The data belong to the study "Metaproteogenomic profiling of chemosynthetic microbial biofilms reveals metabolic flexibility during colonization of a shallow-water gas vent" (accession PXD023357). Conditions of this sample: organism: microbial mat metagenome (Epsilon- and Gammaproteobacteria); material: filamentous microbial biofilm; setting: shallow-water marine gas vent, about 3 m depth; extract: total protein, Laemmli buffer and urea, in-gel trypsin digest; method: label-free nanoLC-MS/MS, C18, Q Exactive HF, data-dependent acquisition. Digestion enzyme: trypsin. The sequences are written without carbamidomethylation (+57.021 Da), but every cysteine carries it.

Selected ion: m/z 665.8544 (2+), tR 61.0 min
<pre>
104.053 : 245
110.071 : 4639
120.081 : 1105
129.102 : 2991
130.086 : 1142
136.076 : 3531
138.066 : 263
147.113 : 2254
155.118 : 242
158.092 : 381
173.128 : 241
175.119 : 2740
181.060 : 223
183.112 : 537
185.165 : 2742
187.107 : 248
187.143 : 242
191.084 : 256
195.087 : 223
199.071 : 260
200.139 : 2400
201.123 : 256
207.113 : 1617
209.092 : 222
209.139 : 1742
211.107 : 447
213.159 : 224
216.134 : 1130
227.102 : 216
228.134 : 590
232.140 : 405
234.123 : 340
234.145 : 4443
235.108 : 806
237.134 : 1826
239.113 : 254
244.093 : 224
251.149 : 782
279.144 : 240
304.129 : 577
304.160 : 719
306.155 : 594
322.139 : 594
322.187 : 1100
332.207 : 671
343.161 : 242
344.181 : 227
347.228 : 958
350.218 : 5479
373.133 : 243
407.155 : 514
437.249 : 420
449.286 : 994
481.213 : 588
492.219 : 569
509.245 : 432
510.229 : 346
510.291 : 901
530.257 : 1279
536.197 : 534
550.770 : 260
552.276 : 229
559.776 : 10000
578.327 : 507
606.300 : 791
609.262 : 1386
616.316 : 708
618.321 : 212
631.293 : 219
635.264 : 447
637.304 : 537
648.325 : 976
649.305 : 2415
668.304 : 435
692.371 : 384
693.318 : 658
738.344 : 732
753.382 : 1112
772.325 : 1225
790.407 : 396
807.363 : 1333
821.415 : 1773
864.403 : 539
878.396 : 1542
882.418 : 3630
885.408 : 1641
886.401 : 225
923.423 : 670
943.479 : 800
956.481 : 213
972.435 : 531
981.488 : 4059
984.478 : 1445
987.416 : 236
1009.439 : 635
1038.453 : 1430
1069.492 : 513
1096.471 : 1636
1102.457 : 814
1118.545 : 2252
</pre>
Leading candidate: VIHVENEYISK [0.99]
Chemical formula: C60H95N15O19
Precursor error: +1.0 ppm
Intensity explained: 60%
Bonds covered: 10 of 10
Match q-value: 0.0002
Fragment matches: y1 (147.11) | y2 (234.15) | y3 (347.23) | y4 (510.29) | y6 (753.38) | y7 (882.42) | y8 (981.49) | y9 (1118.55) | y9++ (559.78) | y10++ (616.32) | b2 (213.16) | b3 (350.22) | b4 (449.29) | b5 (578.33) | b6 (692.37) | b7 (821.42) | b8 (984.48) | y1-H2O (129.10) | y1-NH3 (130.09) | y2-H2O (216.13) | y7-H2O (864.40) | y9-H2O++ (550.77) | b3-H2O (332.21) | a2 (185.17) | a8 (956.48) | int IS-CO (173.13) | int IS-H2O (183.11) | int IS (201.12) | int HV-CO (209.14) | int HV (237.13) | int EN (244.09) | int IH (251.15) | int VEN (343.16) | int ENE (373.13) | int NEY (407.16) | int ENEY (536.20) | imm H (110.07) | imm Y (136.08)